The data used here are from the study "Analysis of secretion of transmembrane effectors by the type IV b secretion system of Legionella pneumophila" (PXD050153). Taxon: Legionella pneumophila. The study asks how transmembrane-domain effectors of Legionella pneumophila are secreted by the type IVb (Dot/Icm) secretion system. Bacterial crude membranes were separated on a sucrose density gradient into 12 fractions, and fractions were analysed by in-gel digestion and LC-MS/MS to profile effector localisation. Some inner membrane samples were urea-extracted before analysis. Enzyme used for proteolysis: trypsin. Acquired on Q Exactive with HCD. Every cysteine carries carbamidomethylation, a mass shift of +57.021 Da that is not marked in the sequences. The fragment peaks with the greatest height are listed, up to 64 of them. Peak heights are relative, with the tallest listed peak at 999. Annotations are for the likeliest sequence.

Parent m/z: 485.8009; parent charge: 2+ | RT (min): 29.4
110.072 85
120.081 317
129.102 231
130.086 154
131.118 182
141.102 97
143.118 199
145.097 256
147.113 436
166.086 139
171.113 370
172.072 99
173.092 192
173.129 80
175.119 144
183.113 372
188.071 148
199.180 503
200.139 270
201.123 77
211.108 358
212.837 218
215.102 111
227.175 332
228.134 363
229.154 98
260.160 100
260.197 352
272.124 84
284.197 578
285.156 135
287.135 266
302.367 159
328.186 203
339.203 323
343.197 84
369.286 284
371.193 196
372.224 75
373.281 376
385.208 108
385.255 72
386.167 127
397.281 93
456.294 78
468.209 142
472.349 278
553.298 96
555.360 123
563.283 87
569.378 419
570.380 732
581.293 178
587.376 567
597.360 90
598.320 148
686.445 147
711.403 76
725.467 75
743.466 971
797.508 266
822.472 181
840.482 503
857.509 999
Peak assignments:
y1-18: 129.102
y1-17: 130.086
y1: 147.113
internal NG: 172.072
internal LI-28: 199.180
a2: 200.139
b2-17: 211.108
internal VD: 215.102
internal LI: 227.175
b2: 228.134
y2: 260.197
internal GVD: 272.124
b3: 285.156
internal DVL: 328.186
internal GVDV: 371.193
y3: 373.281
internal NGVD: 386.167
y4: 472.349
b6-17: 581.293
y5: 587.376
b6: 598.320
y6: 686.445
b7: 711.403
y7: 743.466
y8-17: 840.482
y8: 857.509
Candidate peptides:
  INGVDVLIK (medium, 75%)
  LNGVDVLIK (very low, 20%)
Mass alone cannot separate the I and L versions.
Precursor neutral mass: 969.587 Da